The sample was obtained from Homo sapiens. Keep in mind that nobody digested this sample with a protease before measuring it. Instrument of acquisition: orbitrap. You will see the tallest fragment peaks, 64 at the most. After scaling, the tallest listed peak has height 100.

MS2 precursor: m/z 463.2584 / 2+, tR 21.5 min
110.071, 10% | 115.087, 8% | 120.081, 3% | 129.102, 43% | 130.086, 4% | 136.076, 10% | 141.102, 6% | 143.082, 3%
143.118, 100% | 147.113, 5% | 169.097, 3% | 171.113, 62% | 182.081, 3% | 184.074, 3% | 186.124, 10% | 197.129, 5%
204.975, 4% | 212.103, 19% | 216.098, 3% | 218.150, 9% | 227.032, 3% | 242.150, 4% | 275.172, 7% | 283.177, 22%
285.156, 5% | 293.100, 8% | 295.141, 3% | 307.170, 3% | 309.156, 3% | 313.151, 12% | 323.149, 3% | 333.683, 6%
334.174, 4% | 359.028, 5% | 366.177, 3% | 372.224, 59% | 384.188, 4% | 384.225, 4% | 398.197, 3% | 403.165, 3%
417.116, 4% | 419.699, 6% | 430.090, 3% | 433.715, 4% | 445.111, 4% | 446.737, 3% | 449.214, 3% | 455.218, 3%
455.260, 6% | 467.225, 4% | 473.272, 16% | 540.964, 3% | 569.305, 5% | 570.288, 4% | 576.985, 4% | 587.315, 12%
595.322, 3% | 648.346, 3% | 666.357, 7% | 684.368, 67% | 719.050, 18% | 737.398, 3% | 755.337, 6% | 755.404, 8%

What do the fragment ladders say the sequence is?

Precursor at m/z 463.2584 and 2+, hence neutral mass 924.502 Da.

Starting from water plus a proton (19.018), the y series reads from the C-terminus:
y2 218.150: +199.132 = a gap that could be A + K
y3 275.172: +57.022 = G
y4 372.224: +97.052 = P
y5 473.272: +101.048 = T
y6 587.315: +114.043 = N
y7 684.368: +97.053 = P
y8 755.404: +71.036 = A
From: last y ion; to: whole peptide (MH+); difference: 170.11 = a gap that could be A + V, or G + L/I

b series (read from the N-terminus; start 1.007, a proton):
b2 171.113: +170.106 = a gap that could be A + V, or G + L/I
b3 242.150: +71.037 = A

Sequence with mass gaps: [170.106 Da]APNTPG[199.132 Da].

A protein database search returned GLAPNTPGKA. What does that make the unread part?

170.106 = GL (calculated 170.106)
199.132 = KA (calculated 199.132)
Total: 924.503 Da calculated, 924.502 Da from the precursor.

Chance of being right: 0.99
Peaks accounted for: 141.10 AP-CO internal | 143.12 a2 | 169.10 AP internal | 171.11 b2 | 186.12 GK internal | 212.10 PN internal | 216.10 NT internal | 218.15 y2 | 242.15 b3 | 275.17 y3 | 283.18 PGK internal | 285.16 y6-H2O^2 | 295.14 PNT-H2O internal | 313.15 PNT internal | 333.68 y7-H2O^2 | 334.17 y7-NH3^2 | 372.22 y4 | 384.19 APNT internal | 384.23 TPGK internal | 455.26 y5-H2O | 467.23 PNTPG internal | 473.27 y5 | 569.31 y6-H2O | 570.29 y6-NH3 | 587.32 y6 | 595.32 PNTPGK internal | 666.36 y7-H2O | 684.37 y7 | 737.40 y8-H2O | 755.40 y8